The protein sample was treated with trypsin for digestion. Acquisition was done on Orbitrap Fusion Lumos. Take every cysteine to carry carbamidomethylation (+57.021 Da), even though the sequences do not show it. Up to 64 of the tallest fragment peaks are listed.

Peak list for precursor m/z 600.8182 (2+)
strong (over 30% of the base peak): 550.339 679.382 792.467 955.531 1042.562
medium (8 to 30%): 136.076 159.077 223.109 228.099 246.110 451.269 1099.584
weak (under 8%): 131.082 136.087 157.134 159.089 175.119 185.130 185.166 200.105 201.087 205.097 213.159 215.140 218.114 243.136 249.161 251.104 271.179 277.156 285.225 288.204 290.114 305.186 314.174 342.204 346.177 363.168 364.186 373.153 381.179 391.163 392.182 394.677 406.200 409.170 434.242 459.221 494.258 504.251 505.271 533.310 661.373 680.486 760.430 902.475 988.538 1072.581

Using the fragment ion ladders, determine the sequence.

For precursor m/z 600.8182 and charge 2+: neutral mass 1199.622 Da.

From a start of water plus a proton (19.018), the y ions read from the C-terminal end:
y1 175.119: +156.101 = R
y2 288.204: +113.085 = L/I
y3 451.269: +163.065 = Y
y4 550.339: +99.070 = V
y5 679.382: +129.043 = E
y6 792.467: +113.085 = L/I
y7 955.531: +163.064 = Y
y8 1042.562: +87.031 = S
y9 1099.584: +57.022 = G
From the final y ion to the whole peptide (MH+): 101.05 = T

With a proton (1.007) as the starting point, the b ladder from the N-terminus reads:
b2 159.077: +158.070 = a mass that would fit A + S, or G + T
b3 246.110: +87.033 = S
b4 409.170: +163.060 = Y

The matching sequence is TGSYLEVYLR, which has a calculated mass of 1199.619 Da. Note that the steps do not separate L from I.

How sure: 99%
Ion assignments: 131.082 = a2, 136.076 = immonium Y, 159.077 = b2, 175.119 = y1, 215.140 = internal-LE-CO, 218.114 = a3, 223.109 = internal-SY-CO, 228.099 = b3-H2O, 243.136 = internal-LE, 246.110 = b3, 249.161 = internal-YL-CO, 251.104 = internal-SY, 271.179 = y2-NH3, 277.156 = internal-YL, 288.204 = y2, 342.204 = internal-LEV, 346.177 = internal-SYL-H2O, 364.186 = internal-SYL, 381.179 = a4, 391.163 = b4-H2O, 392.182 = internal-EVY, 406.200 = internal-YLE, 409.170 = b4, 434.242 = y3-NH3, 451.269 = y3, 504.251 = b5-H2O, 505.271 = internal-YLEV, 533.310 = y4-NH3, 550.339 = y4, 661.373 = y5-H2O, 679.382 = y5, 792.467 = y6, 955.531 = y7, 1042.562 = y8, 1099.584 = y9